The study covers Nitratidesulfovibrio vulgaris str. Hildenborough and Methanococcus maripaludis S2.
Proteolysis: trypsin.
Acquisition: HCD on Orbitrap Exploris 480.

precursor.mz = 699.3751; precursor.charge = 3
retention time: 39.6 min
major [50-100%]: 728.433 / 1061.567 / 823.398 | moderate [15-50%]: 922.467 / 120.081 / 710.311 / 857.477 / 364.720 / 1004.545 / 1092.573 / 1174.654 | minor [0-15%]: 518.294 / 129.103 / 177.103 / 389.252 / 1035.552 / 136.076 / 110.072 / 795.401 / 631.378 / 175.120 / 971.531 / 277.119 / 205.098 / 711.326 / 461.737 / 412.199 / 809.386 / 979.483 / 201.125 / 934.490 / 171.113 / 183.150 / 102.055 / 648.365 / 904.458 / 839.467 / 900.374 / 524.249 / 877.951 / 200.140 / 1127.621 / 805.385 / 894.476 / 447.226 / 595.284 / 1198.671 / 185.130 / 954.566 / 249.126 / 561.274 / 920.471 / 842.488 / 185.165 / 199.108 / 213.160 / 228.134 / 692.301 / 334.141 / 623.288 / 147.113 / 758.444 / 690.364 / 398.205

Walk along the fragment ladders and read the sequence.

The uncharged mass of the precursor at m/z 699.3751 (3+) is 2095.103 Da.

y-ion series, C-terminus onward, starting at 19.018 (water plus a proton):
y1 175.120: +156.102 = R
y3 389.252: +214.132 = perhaps L/I + T (order unknown)
y4 518.294: +129.042 = E
y5 631.378: +113.084 = L/I
y6 728.433: +97.055 = P
y7 857.477: +129.044 = E
y8 1004.545: +147.068 = F
y9 1061.567: +57.022 = G
y10 1174.654: +113.087 = L/I
Subtract the last y ion from the whole peptide (MH+): 921.46 = an unassigned stretch

The b series goes from the N-terminus, and its starting value is a proton (1.007):
b2 201.125: +200.118 = perhaps L/I + S, or T + V (order unknown)
b(n) 524.249: +323.124 = perhaps H + W (order unknown)
b(n) 595.284: +71.035 = A
b(n) 710.311: +115.027 = D
b(n) 823.398: +113.087 = L/I
b(n) 922.467: +99.069 = V
b(n) 1035.552: +113.085 = L/I
b(n) 1092.573: +57.021 = G

What the steps support is [200.118 Da][323.124 Da]ADLVLGFEPLE[214.132 Da]R; they leave the rest open. L stands for leucine or isoleucine, which have the same mass.

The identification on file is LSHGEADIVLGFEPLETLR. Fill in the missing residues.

200.118: LS, 200.116 by calculation
323.124: HGE, 323.123 by calculation
214.132: TL, 214.132 by calculation
Whole peptide: calculated 2095.095 Da, measured 2095.103.

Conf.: confident
Matched peaks: 728.433 = y6+, 1061.567 = y9+, 823.398 = b8+, 922.467 = b9+, 120.081 = imm F, 710.311 = b7+, 857.477 = y7+, 364.720 = y6++, 1004.545 = y8+, 1092.573 = b11+, 1174.654 = y10+, 518.294 = y4+, 177.103 = int GF-CO, 389.252 = y3+, 1035.552 = b10+, 110.072 = imm H, 795.401 = a8+, 631.378 = y5+, 175.120 = y1+, 277.119 = int FE, 205.098 = int GF, 461.737 = b9++, 412.199 = b8++, 201.125 = b2+, 171.113 = int LG, 102.055 = imm E, 904.458 = b9-H2O+, 839.467 = y7-H2O+, 524.249 = b5+, 805.385 = b8-H2O+, 894.476 = a9+, 447.226 = int LGFE, 595.284 = b6+, 249.126 = int FE-CO, 185.165 = int IV-CO, 213.160 = int IV, 692.301 = b7-H2O+, 334.141 = int GFE